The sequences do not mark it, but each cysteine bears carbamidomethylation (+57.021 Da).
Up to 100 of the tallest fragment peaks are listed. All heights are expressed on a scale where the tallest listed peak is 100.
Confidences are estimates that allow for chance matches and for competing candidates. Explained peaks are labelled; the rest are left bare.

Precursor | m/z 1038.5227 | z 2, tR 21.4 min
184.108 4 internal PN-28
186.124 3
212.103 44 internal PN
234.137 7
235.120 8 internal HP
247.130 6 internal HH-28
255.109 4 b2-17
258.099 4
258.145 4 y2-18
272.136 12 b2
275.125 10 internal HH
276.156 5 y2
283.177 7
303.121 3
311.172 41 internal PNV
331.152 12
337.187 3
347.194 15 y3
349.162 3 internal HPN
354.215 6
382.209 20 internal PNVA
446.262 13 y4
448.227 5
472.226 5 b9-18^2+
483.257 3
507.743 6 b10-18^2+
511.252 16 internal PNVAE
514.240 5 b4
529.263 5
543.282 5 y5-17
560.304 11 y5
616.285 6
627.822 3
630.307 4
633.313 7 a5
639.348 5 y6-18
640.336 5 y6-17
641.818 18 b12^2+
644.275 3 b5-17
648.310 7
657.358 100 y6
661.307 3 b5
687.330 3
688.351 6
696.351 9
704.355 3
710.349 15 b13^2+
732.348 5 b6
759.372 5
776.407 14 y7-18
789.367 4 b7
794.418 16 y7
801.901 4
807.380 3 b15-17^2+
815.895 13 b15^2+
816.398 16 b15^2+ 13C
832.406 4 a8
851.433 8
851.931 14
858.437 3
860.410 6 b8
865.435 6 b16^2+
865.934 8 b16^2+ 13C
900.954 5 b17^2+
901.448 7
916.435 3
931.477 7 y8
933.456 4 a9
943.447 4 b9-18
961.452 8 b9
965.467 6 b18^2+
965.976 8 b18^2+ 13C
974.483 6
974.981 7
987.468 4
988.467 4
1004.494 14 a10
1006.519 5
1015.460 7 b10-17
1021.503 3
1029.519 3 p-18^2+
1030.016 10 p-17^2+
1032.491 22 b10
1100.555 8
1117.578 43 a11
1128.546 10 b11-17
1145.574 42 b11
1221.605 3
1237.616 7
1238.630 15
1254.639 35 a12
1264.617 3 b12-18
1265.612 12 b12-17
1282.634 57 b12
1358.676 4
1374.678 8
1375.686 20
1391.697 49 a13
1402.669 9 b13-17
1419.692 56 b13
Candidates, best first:
1) RDQNFAGATAIHHPNVAEK	99%
Mods: none; Theoretical neutral mass: 2075.0297 Da; Mass error: +0.6 ppm; Backbone bonds with an ion: 16 of 18; Source protein: Lysyl endopeptidase (Q7M135); Protein positions: 137-155; Taxon: Lysobacter enzymogenes; Precursor neutral mass: 2075.031 Da; Residues the ladder does not order: R1-D2, Q3-N4

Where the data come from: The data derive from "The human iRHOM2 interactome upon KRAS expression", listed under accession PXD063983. The sample was taken from Homo sapiens. Proteolysis: trypsin. These are HCD spectra acquired on Q Exactive.